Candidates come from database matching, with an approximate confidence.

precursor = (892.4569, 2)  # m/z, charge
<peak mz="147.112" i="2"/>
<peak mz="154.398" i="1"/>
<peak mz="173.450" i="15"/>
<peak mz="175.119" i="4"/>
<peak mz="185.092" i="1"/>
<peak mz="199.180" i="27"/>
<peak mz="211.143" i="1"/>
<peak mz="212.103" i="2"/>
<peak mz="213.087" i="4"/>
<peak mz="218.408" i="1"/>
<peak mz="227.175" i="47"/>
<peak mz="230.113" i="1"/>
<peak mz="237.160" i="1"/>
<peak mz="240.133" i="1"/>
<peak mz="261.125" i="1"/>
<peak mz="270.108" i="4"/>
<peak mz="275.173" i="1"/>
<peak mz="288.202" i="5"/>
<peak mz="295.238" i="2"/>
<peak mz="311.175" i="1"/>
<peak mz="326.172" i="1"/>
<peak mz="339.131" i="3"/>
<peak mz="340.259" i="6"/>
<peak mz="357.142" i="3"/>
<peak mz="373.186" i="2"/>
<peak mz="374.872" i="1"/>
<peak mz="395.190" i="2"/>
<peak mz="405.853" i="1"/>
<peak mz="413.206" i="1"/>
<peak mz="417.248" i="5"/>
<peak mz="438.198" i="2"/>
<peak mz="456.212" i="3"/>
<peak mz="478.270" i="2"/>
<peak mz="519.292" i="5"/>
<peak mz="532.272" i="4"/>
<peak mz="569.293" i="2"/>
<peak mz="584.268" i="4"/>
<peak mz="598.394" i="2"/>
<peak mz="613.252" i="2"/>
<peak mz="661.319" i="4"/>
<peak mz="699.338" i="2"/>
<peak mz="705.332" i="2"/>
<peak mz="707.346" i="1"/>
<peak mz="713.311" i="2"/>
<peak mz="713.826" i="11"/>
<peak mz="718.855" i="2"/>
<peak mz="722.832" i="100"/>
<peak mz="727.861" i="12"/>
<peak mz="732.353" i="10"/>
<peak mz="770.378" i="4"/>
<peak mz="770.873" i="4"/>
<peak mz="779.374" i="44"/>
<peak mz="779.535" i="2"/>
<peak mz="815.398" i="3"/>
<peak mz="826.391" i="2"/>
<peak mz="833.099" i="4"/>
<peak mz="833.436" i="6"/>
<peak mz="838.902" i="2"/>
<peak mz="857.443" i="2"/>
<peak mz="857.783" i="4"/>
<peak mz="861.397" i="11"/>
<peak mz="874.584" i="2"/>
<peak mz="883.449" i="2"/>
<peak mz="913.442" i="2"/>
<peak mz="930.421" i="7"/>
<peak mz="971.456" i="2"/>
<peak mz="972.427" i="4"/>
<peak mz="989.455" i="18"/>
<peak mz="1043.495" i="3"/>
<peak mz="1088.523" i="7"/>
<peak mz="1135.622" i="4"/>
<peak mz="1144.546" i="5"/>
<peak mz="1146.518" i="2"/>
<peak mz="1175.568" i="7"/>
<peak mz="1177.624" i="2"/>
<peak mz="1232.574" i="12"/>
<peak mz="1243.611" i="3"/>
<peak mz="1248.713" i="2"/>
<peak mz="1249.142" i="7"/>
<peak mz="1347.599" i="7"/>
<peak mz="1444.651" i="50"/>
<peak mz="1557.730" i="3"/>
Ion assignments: y1 +R 175.12, y2 +L 288.20, y3 +E 417.25, y4 +D 532.27, y5 +E 661.32, y6 +A 732.35, y7 +E 861.40, y8 +Q 989.46, y9 +V 1088.52, y11 +GS 1232.57, y12 +D 1347.60, y13 +P 1444.65, y13++ 722.83, y14 +L 1557.73, y14++ 779.37, b2 +II 227.18, b3 +L 340.26, y8-NH3 972.43, y13-H2O++ 713.83, a2 199.18, parent-H2O++ 883.45, internal PD-CO 185.09, internal LP 211.14, internal PD 213.09, internal PDG 270.11, internal LPD 326.17, internal PDGS 357.14, internal PDGSV 456.21, internal PDGSVQ 584.27
Proposed peptides: {"IILPDGSVQEAEDELR": "very strong, 99%"}
Modified residues: none
Chemical formula: C76H126N20O29
Calculated monoisotopic mass: 1782.9000 Da
Precursor error: -0.4 ppm
Share of listed intensity explained: 72%
Cleavages seen: 13 of 15
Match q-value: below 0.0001
Precursor neutral mass: 1782.899 Da

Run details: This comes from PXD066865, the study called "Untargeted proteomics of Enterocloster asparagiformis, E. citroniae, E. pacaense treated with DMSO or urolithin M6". The sample: material: cell lysate; treatment: vehicle (DMSO); time: 4 h. The protease here was trypsin. Mass spectrometer: Orbitrap Fusion.